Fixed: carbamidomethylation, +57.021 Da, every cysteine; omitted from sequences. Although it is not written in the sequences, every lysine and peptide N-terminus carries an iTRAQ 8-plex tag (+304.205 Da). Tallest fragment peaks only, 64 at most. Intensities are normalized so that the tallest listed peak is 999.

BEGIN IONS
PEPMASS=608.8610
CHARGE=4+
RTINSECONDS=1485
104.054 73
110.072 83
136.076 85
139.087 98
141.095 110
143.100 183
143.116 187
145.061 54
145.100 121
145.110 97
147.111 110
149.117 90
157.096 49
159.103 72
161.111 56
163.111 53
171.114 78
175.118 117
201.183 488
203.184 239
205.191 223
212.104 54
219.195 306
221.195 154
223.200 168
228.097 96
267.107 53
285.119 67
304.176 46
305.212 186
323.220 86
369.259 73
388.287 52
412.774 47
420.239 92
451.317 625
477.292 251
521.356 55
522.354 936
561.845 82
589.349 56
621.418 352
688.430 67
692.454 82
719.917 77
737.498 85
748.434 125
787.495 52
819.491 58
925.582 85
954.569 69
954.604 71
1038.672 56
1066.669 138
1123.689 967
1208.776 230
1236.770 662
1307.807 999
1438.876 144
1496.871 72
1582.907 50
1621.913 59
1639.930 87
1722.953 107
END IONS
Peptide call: KSEIGIAMGSGTAVAK
Reliability: high
Mods: only the fixed ones; Elemental formula: C85[13C]21H186N27[15N]3O31S; Precursor mass error: -3.6 ppm; Share of listed intensity explained: 63%; Protein's organism: Felis catus; Observed mass: 2431.415 Da; Order not fixed by the main ion series: none
Peak assignments:
  451.317 y1
  522.354 y2
  621.418 y3
  692.454 y4
  737.498 b1
  369.259 b1(2+)
  412.774 b2(2+)
  477.292 b3(2+)
  1066.669 b4
  1123.689 b5
  1236.770 b6
  1307.807 b7
  1438.876 b8
  719.917 b8(2+)
  748.434 b9(2+)
  1582.907 b10
  1639.930 b11
  1621.913 b11-H2O
  1722.953 b12-H2O
  925.582 a3
  1038.672 a4
  1208.776 a6
  143.116 int(IG-CO)
  145.061 int(GS)
  171.114 int(IG)
  104.054 M immonium
  305.212 cleaved tag

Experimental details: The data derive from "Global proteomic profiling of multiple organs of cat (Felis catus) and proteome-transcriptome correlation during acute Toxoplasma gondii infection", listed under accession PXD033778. The sample is from Felis catus. Protein cleavage by trypsin. Instrument: TripleTOF 5600.